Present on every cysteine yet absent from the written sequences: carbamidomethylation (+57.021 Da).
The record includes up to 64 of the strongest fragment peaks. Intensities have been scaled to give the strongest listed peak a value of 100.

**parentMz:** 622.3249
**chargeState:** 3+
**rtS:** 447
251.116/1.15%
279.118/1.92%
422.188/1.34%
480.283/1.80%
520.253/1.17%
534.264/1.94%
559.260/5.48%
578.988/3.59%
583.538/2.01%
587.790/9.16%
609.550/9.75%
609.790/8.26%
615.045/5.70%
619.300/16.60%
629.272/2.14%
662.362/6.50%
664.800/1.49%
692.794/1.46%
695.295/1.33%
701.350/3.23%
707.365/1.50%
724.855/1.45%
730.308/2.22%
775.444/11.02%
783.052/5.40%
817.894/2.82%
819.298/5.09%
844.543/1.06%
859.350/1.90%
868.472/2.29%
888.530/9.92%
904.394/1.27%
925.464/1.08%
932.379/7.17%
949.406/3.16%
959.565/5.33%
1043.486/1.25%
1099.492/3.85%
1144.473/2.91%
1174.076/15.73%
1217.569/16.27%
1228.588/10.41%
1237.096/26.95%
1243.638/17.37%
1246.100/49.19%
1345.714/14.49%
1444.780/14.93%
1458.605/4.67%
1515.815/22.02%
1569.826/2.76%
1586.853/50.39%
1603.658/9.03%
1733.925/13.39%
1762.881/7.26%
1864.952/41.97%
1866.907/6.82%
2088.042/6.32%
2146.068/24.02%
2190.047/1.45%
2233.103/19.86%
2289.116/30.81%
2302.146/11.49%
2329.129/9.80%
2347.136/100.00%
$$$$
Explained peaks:
ion	m/z
y11	1345.71
y12	1444.78
y13	1515.82
y14	1586.85
y15	1733.93
b2	279.12
y14-NH3	1569.83
prec	1864.95
Peptide: MFAAVGNHVVELHRER
Probability correct: 90%
Mods: none
Molecular formula: C81H129N27O22S
Error: +0.1 ppm
Explained intensity: 24%
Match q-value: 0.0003
From protein: Ribosomal small subunit pseudouridine synthase A (rsuA, P0AA45)
Position in protein: 189-204
Taxon: Escherichia coli
Precursor neutral mass: 1863.953 Da

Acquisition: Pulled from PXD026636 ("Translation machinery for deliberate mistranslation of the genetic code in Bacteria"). Sample source (organism): Escherichia coli. Sample details: material: affinity-purified GFP-mCherry reporter protein; extract: trypsin and chymotrypsin digest. Peptides were produced with trypsin as the protease. MS/MS acquired on timsTOF Pro.